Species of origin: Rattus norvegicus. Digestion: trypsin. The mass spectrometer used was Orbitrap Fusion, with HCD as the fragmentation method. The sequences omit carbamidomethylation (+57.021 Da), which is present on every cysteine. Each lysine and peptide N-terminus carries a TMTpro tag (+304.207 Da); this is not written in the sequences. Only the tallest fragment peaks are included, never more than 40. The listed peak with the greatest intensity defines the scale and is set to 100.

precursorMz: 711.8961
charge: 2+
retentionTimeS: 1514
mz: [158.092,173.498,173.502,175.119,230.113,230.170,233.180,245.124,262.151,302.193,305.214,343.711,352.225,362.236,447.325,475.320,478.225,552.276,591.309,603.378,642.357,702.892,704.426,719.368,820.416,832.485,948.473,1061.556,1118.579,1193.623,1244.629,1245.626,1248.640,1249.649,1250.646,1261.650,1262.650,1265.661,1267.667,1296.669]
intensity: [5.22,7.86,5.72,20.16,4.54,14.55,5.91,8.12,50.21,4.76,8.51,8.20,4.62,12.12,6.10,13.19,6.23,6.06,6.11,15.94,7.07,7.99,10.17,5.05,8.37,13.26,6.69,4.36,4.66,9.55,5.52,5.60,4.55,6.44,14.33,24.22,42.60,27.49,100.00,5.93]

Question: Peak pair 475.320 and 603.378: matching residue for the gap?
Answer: Spacing 128.058 -> glutamine (Q), residue mass 128.059.

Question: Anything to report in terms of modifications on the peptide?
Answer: Modifications to report: none.

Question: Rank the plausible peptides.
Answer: GLQTQLSESR
Match probability: 99%
Runners-up: none

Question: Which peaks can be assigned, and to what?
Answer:
175.119	y1 +R
262.151	y2 +S
478.225	y4 +SE
591.309	y5 +L
719.368	y6 +Q
820.416	y7 +T
948.473	y8 +Q
1061.556	y9 +L
362.236	b1 +G
475.320	b2 +L
603.378	b3 +Q
704.426	b4 +T
832.485	b5 +Q
158.092	y1-NH3
245.124	y2-NH3
447.325	a2
702.892	parent-H2O(2+)
305.214	tag ion

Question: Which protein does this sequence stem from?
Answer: Ecotropic viral integration site 5-like (Evi5l, A0A0G2K1A4), residues 636 to 645.

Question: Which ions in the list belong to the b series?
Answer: b1, b2, b3, b4 and b5.

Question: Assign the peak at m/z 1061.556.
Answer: The m/z 1061.556 peak is y9, meaning the last 9 residues (LQTQLSESR), charge 1+.

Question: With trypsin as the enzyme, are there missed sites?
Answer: None were missed.